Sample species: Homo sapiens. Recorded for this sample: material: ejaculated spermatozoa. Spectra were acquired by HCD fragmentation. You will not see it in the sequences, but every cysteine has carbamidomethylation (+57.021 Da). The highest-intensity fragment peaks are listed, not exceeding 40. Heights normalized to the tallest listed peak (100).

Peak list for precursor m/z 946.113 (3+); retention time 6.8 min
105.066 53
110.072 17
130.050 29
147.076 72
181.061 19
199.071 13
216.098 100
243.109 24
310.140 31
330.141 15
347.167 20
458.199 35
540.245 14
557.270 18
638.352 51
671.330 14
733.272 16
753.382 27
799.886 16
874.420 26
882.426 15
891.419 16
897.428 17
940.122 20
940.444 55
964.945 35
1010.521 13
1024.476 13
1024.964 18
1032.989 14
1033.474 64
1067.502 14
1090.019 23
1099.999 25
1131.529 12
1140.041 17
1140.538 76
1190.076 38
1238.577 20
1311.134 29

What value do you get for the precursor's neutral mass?
With 1.00728 as the proton mass, (m/z − 1.00728) × 3 = 2835.317 Da.

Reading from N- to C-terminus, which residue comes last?
Glutamine (Q)

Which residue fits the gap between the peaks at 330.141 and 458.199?
The match is glutamine (Q): gap 128.058, residue mass 128.059.

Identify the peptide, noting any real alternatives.
SQNQVTIHSQDQEHGHKEN[Deamidated]KISYQ
Confidence: 99%

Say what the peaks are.
110.072,imm(H)
130.050,y1-NH3
147.076,y1
199.071,b2-NH3
216.098,b2
243.109,internal QN
310.140,y2
330.141,b3
458.199,b4
540.245,b5-NH3
557.270,b5
638.352,y5
671.330,y11^2+
753.382,y6
799.886,y13^2+
874.420,y22^3+
882.426,y7
940.122,precursor-H2O^3+
940.444,precursor-NH3^3+
964.945,y16^2+
1010.521,y8
1024.476,y17-H2O^2+
1024.964,y17-NH3^2+
1033.474,y17^2+
1090.019,y18^2+
1099.999,b19^2+
1131.529,y19-H2O^2+
1140.538,y19^2+
1190.076,y20^2+
1238.577,b11
1311.134,y22^2+